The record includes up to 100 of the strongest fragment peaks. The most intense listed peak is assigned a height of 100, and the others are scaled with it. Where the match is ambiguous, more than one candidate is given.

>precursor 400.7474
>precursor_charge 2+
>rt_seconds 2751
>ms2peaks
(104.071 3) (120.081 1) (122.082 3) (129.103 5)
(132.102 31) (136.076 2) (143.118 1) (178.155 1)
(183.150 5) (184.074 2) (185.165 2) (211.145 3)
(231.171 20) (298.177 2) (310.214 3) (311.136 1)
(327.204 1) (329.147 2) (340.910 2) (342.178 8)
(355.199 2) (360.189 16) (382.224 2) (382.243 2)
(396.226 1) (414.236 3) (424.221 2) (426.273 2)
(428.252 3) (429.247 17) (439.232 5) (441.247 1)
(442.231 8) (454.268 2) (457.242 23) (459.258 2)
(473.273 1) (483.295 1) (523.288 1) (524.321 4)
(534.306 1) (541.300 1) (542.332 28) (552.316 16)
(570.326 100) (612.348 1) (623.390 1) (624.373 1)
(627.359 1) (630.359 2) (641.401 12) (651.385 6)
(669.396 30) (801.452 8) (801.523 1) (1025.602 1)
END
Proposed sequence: KSGSPIVL
Posterior probability: 98%
Formula: C36H65N9O11 | Calculated monoisotopic mass: 799.4804 Da | Precursor mass error: -0.1 ppm | Backbone bonds with an ion: 4 of 7 | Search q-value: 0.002 | From protein: Protein lin-54 homolog (LIN54, Q6MZP7) | Organism: Homo sapiens | Measured neutral mass: 799.480 Da | Residues whose order the peaks leave open: K1-S4
Ion assignments: 132.102 [y1], 183.150 [internal PI-CO], 211.145 [internal PI], 231.171 [y2], 298.177 [internal SPI], 310.214 [internal PIV], 329.147 [internal SGSP], 342.178 [b4-H2O], 355.199 [internal GSPI], 360.189 [b4], 429.247 [a5], 439.232 [b5-H2O], 457.242 [b5], 542.332 [a6], 552.316 [b6-H2O], 570.326 [b6], 641.401 [a7], 651.385 [b7-H2O], 669.396 [b7]

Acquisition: Origin (species): Homo sapiens. Sample conditions: strain: HCT116; material: colon cancer cells. No protease step here; the peptides were measured undigested. MS used: Orbitrap Fusion Lumos.